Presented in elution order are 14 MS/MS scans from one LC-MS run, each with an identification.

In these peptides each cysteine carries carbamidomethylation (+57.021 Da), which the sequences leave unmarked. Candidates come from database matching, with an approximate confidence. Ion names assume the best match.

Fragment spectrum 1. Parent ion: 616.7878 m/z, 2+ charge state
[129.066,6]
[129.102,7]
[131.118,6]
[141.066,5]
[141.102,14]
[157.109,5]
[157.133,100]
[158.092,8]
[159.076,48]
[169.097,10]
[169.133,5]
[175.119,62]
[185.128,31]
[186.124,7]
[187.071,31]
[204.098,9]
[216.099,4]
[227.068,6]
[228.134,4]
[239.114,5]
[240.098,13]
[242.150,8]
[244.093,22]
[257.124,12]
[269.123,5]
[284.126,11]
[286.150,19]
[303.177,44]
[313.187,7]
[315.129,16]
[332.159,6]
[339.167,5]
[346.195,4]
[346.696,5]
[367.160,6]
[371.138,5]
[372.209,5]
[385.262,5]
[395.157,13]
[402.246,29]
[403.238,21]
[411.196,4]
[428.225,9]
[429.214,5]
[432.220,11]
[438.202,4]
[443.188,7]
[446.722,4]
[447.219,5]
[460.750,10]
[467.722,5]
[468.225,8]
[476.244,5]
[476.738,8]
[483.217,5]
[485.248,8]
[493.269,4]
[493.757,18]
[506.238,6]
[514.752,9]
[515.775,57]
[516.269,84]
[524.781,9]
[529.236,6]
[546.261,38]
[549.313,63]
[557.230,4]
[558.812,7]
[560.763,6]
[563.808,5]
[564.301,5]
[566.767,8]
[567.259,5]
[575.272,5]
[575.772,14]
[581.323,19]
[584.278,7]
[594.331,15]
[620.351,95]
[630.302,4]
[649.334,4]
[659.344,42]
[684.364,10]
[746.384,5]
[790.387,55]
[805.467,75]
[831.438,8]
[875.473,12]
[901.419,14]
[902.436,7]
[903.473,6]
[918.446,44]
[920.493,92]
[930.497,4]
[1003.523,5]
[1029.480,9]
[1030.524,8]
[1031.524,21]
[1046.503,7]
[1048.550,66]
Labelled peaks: y1 +R at 175.119, y2 +Q at 303.177, y3 +E at 432.220, y4 +N at 546.261, y5 +L at 659.344, y6 +M at 790.387, y7 +Q at 918.446, y8 +Q at 1046.503, b2 +DA at 187.071, b3 +Q at 315.129, b4 +Q at 443.188, y1-H2O at 157.109, y1-NH3 at 158.092, y2-NH3 at 286.150, y4-NH3 at 529.236, y7-NH3 at 901.419, y8-NH3 at 1029.480, y8-H2O++ at 514.752, a2 at 159.076
Leading candidate: DAQQMLNEQR (confidence 0.99)
Matched intensity: 28% | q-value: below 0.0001 | Source protein: Chromosome partition protein Smc (smc, Q1LNG7) | Location: 379-388 | Taxon: Cupriavidus metallidurans | Observed mass: 1231.561 Da

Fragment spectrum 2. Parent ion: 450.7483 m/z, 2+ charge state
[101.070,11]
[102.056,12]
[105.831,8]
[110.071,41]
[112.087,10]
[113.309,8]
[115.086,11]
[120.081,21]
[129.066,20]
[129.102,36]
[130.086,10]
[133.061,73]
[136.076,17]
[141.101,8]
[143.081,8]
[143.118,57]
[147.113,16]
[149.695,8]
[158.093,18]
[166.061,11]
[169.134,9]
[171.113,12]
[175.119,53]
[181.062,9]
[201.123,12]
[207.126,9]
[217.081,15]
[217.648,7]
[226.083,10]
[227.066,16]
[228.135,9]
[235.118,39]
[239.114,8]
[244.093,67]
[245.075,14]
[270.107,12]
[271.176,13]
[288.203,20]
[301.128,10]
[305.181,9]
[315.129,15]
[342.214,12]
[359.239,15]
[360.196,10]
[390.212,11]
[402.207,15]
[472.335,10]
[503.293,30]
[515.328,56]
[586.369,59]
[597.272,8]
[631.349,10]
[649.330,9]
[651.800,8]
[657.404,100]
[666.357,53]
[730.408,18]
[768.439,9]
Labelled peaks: y1 +R at 175.119, y2 +L at 288.203, y3 +A at 359.239, y5 +GV at 515.328, y6 +A at 586.369, y7 +A at 657.404, b2 +DQ at 244.093, b3 +A at 315.129, y1-NH3 at 158.093, y2-NH3 at 271.176, y3-NH3 at 342.214, y8-NH3 at 768.439, b2-H2O at 226.083, b2-NH3 at 227.066, int(AGV) at 228.135, immonium Q at 101.070, immonium R-NH3 at 112.087
Leading candidate: DQAAGVALR (confidence 0.99)
Matched intensity: 41% | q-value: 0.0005 | Source protein: Alkyl hydroperoxide reductase C (ahpC, Q1LLZ7) | Location: 122-130 | Taxon: Cupriavidus metallidurans | Observed mass: 899.482 Da

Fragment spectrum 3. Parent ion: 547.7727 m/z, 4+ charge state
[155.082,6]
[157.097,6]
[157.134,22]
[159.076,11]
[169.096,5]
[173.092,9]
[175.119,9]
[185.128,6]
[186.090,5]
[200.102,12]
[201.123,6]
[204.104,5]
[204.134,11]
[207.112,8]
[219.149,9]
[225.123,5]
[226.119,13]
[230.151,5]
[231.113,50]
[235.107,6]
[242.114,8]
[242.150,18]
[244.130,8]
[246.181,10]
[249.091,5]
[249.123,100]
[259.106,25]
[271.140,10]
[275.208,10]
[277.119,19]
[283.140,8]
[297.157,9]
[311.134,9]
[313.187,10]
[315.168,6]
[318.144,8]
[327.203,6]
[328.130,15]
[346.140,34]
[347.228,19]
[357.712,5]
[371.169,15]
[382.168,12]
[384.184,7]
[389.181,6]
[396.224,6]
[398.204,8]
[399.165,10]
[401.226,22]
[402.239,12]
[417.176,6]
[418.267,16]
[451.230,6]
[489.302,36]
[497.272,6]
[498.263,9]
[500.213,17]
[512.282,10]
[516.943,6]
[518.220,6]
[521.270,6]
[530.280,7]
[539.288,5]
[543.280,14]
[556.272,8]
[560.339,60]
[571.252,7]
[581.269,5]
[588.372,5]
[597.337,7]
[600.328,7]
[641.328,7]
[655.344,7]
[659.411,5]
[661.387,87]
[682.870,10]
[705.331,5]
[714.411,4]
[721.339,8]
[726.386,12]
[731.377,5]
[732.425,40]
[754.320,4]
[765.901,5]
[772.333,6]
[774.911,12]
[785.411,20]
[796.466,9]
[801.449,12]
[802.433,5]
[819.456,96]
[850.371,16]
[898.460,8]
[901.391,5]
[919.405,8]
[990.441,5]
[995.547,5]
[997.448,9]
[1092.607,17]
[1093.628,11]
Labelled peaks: y2 +KG at 204.134, y4 +PT at 402.239, y8 at 785.411, y11++ +GDK at 543.280, b2 +AI at 185.128, b4 +EH at 451.230, b4++ at 226.119, b7 +M[Oxidation]SS at 772.333, b8 +F at 919.405, b9 +A at 990.441, b7-H2O at 754.320, b8-H2O at 901.391, a2 at 157.134
Leading candidate: AIEHM[Oxidation]SSFAIGDKPTNAPTKG (confidence 0.90)
Matched intensity: 10% | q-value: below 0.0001 | Source protein: Tartronate semialdehyde reductase (garR, Q1LMW1) | Location: 283-303 | Taxon: Cupriavidus metallidurans | Observed mass: 2187.062 Da
Likely interfering peptide: EFSATAAATVK (2+), giving y2 at 246.181, b2 at 277.119, y3 at 347.228, y4 at 418.267, y5 at 489.302, y6 at 560.339, y7 at 661.387, y8 at 732.425, y9 at 819.456

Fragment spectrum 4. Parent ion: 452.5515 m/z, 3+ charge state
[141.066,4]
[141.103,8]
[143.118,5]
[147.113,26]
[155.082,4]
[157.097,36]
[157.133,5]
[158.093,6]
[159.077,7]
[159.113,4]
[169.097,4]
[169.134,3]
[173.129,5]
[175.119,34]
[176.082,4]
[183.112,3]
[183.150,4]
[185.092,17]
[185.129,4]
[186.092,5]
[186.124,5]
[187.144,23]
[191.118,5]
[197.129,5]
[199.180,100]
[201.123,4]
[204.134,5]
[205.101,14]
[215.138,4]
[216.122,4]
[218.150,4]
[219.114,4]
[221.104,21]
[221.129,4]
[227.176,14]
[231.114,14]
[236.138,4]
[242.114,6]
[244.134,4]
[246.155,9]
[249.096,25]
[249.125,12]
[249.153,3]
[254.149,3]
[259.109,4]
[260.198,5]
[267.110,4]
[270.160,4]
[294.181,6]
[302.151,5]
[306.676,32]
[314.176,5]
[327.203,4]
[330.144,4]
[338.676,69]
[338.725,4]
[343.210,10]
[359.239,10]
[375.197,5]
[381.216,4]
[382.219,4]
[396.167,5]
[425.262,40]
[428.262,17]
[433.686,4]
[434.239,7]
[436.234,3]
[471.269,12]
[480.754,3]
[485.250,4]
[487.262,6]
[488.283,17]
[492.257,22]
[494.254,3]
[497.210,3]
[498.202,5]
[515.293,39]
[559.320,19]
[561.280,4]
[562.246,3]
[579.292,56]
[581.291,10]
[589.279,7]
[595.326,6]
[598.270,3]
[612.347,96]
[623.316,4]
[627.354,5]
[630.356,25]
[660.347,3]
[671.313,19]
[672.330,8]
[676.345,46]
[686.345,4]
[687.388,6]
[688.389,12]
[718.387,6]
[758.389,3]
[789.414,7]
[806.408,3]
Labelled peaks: y1 +K at 147.113, y2 +L at 260.198, y5 +HET at 627.354, y5++ at 314.176, y6 +M at 758.389, b2 +[Gln->pyro-Glu]-QH at 249.096, b3 +F at 396.167, b4 +T at 497.210, b5 +T at 598.270, b7++ +MH at 433.686, b8++ +E at 498.202, a2 at 221.104
Leading candidate: [Gln->pyro-Glu]-QHFTTMHETLK (confidence 0.90)
Matched intensity: 9% | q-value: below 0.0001 | Source protein: Lipid-A-disaccharide synthase (lpxB, Q1LNE5) | Location: 370-380 | Taxon: Cupriavidus metallidurans | Observed mass: 1354.633 Da

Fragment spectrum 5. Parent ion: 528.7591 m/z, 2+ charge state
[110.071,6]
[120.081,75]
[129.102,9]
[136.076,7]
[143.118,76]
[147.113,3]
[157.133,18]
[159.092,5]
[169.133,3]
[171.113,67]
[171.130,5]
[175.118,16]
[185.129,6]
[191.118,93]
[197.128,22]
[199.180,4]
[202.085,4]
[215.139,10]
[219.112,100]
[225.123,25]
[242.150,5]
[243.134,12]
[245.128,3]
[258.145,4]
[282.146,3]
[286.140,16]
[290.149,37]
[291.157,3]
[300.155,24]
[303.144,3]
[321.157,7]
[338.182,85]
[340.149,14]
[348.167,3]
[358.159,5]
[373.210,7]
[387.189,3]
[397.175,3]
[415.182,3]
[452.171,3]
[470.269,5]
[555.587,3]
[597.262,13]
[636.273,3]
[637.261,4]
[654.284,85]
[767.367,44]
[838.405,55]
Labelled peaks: y1 +R at 175.118, y2 +Y at 338.182, y5 +GSD at 597.262, y6 +G at 654.284, y7 +L at 767.367, y8 +A at 838.405, b2 +AF at 219.112, b3 +A at 290.149, y2-NH3 at 321.157, y6-H2O at 636.273, y6-NH3 at 637.261, a2 at 191.118, int(LG-CO) at 143.118, int(AL-CO) at 157.133, int(LG) at 171.113, int(AL) at 185.129, int(ALG) at 242.150, immonium F at 120.081, immonium Y at 136.076
Leading candidate: AFALGGSDYR (confidence 0.99)
Matched intensity: 79% | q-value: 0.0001 | Source protein: FAD dependent oxidoreductase (Rmet_0869, Q1LQ21) | Location: 401-410 | Taxon: Cupriavidus metallidurans | Observed mass: 1055.504 Da

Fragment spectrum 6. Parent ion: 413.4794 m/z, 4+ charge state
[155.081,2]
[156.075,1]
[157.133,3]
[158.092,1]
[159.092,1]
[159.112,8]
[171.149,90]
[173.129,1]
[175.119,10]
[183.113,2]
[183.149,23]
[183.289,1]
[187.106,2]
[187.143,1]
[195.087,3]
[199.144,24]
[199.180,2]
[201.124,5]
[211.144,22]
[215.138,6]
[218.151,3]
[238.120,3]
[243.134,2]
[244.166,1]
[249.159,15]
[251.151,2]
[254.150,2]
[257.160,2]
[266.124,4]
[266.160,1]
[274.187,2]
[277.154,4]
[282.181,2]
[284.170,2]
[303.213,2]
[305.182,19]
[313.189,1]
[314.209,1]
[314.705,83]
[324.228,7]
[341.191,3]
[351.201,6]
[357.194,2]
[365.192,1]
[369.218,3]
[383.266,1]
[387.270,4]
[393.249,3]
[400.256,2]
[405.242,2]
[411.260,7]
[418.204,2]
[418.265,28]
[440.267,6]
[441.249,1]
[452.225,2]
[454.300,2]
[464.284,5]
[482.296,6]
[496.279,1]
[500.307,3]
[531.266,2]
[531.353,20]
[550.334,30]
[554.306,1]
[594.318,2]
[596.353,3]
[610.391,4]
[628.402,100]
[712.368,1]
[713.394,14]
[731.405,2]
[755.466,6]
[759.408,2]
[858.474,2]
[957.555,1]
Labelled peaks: y2 +HK at 284.170, y3 +G at 341.191, y4 +V at 440.267, y6 +GV at 596.353, y7 +Y at 759.408, y8 +V at 858.474, y9 +V at 957.555, y13+++ at 441.249, b2 +LE at 243.134, y2-H2O at 266.160, a2 at 215.138
Leading candidate: LESVGAHVVYGVVGHK (confidence 0.90)
Matched intensity: 4% | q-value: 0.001 | Source protein: Polyphosphate kinase (ppk, Q1LLB9) | Location: 420-435 | Taxon: Cupriavidus metallidurans | Observed mass: 1649.888 Da

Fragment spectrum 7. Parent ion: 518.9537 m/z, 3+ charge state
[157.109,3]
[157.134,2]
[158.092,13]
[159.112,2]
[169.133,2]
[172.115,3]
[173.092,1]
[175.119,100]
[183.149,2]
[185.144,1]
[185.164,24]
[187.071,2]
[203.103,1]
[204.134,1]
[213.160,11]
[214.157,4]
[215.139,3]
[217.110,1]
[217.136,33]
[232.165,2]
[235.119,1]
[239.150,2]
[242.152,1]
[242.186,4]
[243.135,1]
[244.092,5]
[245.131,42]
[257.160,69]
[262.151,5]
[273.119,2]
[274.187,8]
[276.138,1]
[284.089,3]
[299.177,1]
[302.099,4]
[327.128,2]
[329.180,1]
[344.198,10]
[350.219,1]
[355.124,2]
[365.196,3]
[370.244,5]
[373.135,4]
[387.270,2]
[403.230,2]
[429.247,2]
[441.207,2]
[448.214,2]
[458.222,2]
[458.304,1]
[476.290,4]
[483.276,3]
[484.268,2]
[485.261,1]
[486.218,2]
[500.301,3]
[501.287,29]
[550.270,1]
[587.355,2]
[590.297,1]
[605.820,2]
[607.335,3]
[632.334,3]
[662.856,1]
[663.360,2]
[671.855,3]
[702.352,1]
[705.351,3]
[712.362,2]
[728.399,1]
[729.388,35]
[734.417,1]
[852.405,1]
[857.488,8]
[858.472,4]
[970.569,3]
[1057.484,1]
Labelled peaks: y1 +R at 175.119, y2 +S at 262.151, y4 +GE at 448.214, y6 +LA at 632.334, y7 +P at 729.388, y7++ at 365.196, y8 +K at 857.488, y8++ at 429.247, y9 +L at 970.569, y12++ +GDA at 607.335, y13++ +E at 671.855, y14++ +L at 728.399, b2 +VL at 213.160, y1-H2O at 157.109, y1-NH3 at 158.092, y7-NH3 at 712.362, y13-H2O++ at 662.856, a2 at 185.164, int(EG) at 187.071, int(LE-CO) at 215.139, int(LK) at 242.186, int(LE) at 243.135, int(GDA) at 244.092, int(EGD-H2O) at 284.089, int(EGD) at 302.099, int(EGDA) at 373.135, y13-H2O++ iso1 at 663.360
Leading candidate: VLEGDALKPLAGESR (confidence 0.99)
Matched intensity: 47% | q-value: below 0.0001 | Source protein: Exodeoxyribonuclease 7 small subunit (xseB, Q1LK32) | Location: 75-89 | Taxon: Cupriavidus metallidurans | Observed mass: 1553.839 Da

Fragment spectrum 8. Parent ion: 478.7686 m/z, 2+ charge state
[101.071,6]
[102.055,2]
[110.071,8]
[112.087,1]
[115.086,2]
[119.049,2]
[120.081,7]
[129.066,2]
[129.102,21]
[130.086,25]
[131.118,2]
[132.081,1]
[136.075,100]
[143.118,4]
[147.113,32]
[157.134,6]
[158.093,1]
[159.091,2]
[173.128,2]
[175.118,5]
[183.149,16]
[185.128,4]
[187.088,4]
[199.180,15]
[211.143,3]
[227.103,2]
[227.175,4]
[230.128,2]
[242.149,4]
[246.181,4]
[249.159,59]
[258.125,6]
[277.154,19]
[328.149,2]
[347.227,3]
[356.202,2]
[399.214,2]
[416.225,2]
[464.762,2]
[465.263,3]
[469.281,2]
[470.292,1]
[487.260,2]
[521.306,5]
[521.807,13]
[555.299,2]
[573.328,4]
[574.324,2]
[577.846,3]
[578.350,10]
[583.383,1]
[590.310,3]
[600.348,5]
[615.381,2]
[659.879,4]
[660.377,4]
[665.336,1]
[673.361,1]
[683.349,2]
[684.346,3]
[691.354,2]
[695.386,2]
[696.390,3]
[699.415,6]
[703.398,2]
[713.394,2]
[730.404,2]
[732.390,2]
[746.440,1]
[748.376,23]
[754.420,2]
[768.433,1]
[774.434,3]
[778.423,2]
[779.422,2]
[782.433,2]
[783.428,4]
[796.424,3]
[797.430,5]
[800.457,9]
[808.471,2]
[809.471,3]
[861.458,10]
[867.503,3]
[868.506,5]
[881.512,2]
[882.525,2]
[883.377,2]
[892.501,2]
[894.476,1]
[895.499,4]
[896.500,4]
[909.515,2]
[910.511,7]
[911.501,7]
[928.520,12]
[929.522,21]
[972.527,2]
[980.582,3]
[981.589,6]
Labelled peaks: y1 +R at 175.118, y4 +PGS at 416.225, y5 +A at 487.260, y6 +L at 600.348, y7 +V at 699.415, b2 +AW at 258.125, b7 at 695.386, b8 +S at 782.433, y1-NH3 at 158.093, a2 at 230.128, a8 at 754.420, immonium R-NH3 at 112.087, immonium W at 159.091
Leading candidate: AWVLAPGSR (confidence 0.90)
Matched intensity: 6% | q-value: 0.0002 | Source protein: ATPase (yjgR, Q1LQA4) | Location: 377-385 | Taxon: Cupriavidus metallidurans | Observed mass: 955.523 Da

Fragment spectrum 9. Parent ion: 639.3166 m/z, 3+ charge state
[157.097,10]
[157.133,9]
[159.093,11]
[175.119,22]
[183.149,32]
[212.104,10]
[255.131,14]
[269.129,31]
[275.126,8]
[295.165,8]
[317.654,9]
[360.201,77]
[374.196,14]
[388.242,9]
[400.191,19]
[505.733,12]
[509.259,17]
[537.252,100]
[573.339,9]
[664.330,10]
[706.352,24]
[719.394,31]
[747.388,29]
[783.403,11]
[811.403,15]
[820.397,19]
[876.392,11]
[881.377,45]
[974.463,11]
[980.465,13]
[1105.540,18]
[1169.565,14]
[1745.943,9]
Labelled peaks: y2 +YL at 295.165, y9 at 1169.565, b4 at 400.191, b5 +H at 537.252, b5++ at 269.129, b6++ +P at 317.654, b7 +I at 747.388, b7++ at 374.196, b12++ at 664.330, b14++ +M[Oxidation]F at 811.403, a5 at 509.259, a7 at 719.394
Leading candidate: RGGEHPIPPKEEM[Oxidation]FYL (confidence 0.90)
Matched intensity: 44% | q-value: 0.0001 | Source protein: Cytokinin riboside 5'-monophosphate phosphoribohydrolase (Rmet_2625, Q1LK24) | Location: 224-239 | Taxon: Cupriavidus metallidurans | Observed mass: 1914.928 Da

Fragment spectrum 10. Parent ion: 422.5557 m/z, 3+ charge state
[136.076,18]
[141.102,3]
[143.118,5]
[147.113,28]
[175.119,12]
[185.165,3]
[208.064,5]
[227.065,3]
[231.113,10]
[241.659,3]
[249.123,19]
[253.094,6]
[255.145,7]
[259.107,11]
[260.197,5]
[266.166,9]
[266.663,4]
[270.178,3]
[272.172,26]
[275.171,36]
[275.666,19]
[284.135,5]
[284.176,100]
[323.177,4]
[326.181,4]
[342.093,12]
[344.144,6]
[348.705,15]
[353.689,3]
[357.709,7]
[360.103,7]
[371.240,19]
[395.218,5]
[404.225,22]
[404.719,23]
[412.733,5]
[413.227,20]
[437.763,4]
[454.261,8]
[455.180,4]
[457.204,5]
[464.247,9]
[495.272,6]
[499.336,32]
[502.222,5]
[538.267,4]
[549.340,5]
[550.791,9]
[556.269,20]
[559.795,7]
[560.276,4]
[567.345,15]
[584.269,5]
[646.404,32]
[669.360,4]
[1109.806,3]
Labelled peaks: y1 +R at 175.119, y2 +P at 272.172, y3 +V at 371.240, y4 +K at 499.336, y5 +F at 646.404, y7++ +DL at 437.763, y8++ +D at 495.272, y9++ +E at 559.795, y2-NH3 at 255.145, y4-NH3++ at 241.659, y9-H2O++ at 550.791, b2-H2O at 259.107, a2 at 249.123, int(EDD-H2O) at 342.093, int(DDL) at 344.144, int(EDD) at 360.103
Leading candidate: FEDDLFKVPR (confidence 0.99)
Matched intensity: 31% | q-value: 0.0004 | Source protein: Serine--tRNA ligase (serS, Q1LQJ5) | Location: 212-221 | Taxon: Cupriavidus metallidurans | Observed mass: 1264.645 Da

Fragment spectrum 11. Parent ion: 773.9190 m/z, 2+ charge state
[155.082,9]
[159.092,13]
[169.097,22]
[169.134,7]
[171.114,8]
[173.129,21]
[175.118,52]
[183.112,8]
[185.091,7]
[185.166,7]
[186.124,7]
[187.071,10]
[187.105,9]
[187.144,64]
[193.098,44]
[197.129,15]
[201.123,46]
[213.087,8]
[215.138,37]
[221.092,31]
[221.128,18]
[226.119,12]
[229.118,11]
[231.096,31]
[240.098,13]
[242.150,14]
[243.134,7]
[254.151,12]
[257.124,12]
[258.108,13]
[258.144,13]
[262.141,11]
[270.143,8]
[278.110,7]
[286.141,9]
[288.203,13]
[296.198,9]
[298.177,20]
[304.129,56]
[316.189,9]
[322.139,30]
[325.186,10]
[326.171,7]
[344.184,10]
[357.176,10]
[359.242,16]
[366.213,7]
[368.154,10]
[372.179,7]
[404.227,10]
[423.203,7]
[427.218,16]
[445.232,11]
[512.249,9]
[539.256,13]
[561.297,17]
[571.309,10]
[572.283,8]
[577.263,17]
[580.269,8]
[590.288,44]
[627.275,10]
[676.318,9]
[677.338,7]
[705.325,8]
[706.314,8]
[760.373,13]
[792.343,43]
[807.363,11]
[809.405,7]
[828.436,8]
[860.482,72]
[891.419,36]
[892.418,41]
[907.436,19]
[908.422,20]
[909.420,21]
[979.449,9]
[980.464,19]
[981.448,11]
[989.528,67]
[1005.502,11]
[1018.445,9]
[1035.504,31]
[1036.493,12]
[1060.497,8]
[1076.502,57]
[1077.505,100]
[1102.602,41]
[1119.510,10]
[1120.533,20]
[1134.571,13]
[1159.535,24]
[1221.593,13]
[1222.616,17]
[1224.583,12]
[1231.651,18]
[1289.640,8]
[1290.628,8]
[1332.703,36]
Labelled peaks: y1 +R at 175.118, y2 +L at 288.203, y8 at 860.482, y9 +E at 989.528, y10 +L at 1102.602, y11 +E at 1231.651, y12 +T at 1332.703, b2 +TL at 215.138, b3 +T at 316.189, b4 +E at 445.232, b2-H2O at 197.129, b3-H2O at 298.177, b4-H2O at 427.218, a2 at 187.144, int(LTE-H2O) at 326.171, int(LTE) at 344.184, int(ELE) at 372.179
Leading candidate: TLTELESPSSTILR (confidence 0.99)
Matched intensity: 26% | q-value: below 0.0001 | Source protein: ORC1/DEAH AAA+ ATPase domain-containing protein (Rmet_1779, Q1LMG8) | Location: 85-98 | Taxon: Cupriavidus metallidurans | Observed mass: 1545.823 Da
Likely interfering peptide: LSLQEQQQAGIDIVSDGEQTR (3+), giving b2 at 201.123, y3 at 404.227, b5 at 571.309, y5 at 590.288, y7 at 792.343, y8 at 891.419, y12 at 1289.640

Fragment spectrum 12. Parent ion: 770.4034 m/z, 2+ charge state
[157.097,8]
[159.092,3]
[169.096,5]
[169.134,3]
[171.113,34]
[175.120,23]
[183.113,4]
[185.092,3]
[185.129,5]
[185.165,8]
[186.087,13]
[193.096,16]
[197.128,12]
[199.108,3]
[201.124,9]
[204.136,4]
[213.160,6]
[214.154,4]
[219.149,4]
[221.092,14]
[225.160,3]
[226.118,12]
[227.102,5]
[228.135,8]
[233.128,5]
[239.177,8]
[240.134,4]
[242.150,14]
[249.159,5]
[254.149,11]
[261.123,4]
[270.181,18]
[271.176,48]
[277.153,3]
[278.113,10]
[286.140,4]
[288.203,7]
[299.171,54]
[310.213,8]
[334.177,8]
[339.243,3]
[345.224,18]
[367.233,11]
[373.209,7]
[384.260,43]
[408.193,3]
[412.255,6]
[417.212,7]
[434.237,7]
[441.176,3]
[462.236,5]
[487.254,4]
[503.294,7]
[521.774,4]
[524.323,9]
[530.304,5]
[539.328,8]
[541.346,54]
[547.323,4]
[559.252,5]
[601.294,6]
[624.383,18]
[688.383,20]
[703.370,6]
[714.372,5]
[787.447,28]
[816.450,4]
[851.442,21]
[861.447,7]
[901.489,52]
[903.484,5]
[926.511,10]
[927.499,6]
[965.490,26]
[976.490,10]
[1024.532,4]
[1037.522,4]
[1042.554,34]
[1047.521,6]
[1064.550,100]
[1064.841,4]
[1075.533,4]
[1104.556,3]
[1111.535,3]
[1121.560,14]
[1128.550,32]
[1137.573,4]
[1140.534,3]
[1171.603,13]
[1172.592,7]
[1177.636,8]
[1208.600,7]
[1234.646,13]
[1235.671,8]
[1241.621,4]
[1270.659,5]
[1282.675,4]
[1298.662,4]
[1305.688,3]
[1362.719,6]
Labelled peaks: y1 +R at 175.120, y2 +L at 288.203, y3 +G at 345.224, y5 +PV at 541.346, y6 +M[Oxidation] at 688.383, y7 +Y at 851.442, y8 +N at 965.490, y9 +Y at 1128.550, y10 +I at 1241.621, y11 +G at 1298.662, b2 +LG at 171.113, b3 +A at 242.150, b4 +G at 299.171, b5 +I at 412.255, y2-NH3 at 271.176, y5-NH3 at 524.323, y6-CH4SO at 624.383, y7-CH4SO at 787.447, y8-CH4SO at 901.489, y9-CH4SO at 1064.550, y9-NH3 at 1111.535, y10-CH4SO at 1177.636, y12-CH4SO at 1305.688, y13-CH4SO at 1362.719, a3 at 214.154, a5 at 384.260, int(GAG) at 186.087, int(PVG) at 254.149, int(VGL) at 270.181, int(PVGL) at 367.233, int(YNY) at 441.176
Leading candidate: LGAGIYNYM[Oxidation]PVGLR (confidence 0.99)
Matched intensity: 60% | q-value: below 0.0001 | Source protein: Proline--tRNA ligase (proS, Q1LIQ4) | Location: 35-48 | Taxon: Cupriavidus metallidurans | Observed mass: 1538.792 Da
Likely interfering peptide: GYLSPYFINNPEK (2+), giving b2 at 221.092, b3 at 334.177, y3 at 373.209, y4 at 487.254, y5 at 601.294, y7 at 861.447, y9 at 1121.560, y10 at 1208.600

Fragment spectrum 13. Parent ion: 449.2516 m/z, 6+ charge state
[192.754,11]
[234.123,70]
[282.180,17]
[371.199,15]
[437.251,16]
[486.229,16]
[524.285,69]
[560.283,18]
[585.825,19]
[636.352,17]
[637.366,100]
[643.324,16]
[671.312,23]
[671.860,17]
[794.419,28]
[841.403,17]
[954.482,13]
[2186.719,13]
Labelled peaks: y10++ at 585.825, y11++ +T at 636.352, y12++ +A at 671.860, b3 +RVD at 371.199, b4 +D at 486.229, b6 +GQ at 671.312, b8 +VA at 841.403, b9 +I at 954.482, int(AIP) at 282.180
Leading candidate: RVDDGQVAIPALLATSAIHHHLVEK (confidence 0.90)
Matched intensity: 31% | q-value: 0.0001 | Source protein: Glutamate synthase [NADPH] large chain (gltB, Q1LI91) | Location: 693-717 | Taxon: Cupriavidus metallidurans | Observed mass: 2689.466 Da

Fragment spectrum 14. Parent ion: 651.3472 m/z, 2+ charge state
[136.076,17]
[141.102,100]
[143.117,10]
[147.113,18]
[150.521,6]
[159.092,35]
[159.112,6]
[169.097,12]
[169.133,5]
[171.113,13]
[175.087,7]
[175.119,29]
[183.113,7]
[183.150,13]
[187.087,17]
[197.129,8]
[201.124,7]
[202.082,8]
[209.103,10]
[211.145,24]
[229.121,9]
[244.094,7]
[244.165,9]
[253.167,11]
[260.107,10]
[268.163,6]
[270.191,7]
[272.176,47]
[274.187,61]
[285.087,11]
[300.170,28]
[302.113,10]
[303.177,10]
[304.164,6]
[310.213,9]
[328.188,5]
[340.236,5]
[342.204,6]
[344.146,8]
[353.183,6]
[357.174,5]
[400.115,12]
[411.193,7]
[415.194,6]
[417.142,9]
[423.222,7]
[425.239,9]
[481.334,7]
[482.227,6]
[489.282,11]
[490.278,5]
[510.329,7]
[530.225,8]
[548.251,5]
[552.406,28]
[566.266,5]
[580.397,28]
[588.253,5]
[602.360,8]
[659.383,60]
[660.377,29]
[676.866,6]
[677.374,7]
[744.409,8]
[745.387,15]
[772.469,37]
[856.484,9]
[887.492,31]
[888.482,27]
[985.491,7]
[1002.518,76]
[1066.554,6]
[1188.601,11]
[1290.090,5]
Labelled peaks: y1 +R at 175.119, y2 +V at 274.187, y4 +TN at 489.282, y5 +L at 602.360, y6 +G at 659.383, y7 +L at 772.469, y8 +D at 887.492, y9 +D at 1002.518, y10 +W at 1188.601, b2 +LW at 300.170, b3 +D at 415.194, b4 +D at 530.225, y9-NH3 at 985.491, a2 at 272.176, int(LG-CO) at 143.117, int(LG) at 171.113, int(WD) at 302.113, int(DDL) at 344.146, int(WDD) at 417.142, immonium W at 159.092
Leading candidate: LWDDLGLTNVR (confidence 0.99)
Matched intensity: 44% | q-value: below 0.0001 | Source protein: Histidine--tRNA ligase (hisS, Q1LLJ2) | Location: 159-169 | Taxon: Cupriavidus metallidurans | Observed mass: 1300.680 Da

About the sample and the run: The sample material stems from Cupriavidus metallidurans CH34. Recorded for this sample: medium: Tris-buffered mineral salt medium with sodium gluconate. Digestion was done with trypsin. These are HCD spectra acquired on Orbitrap Exploris 480.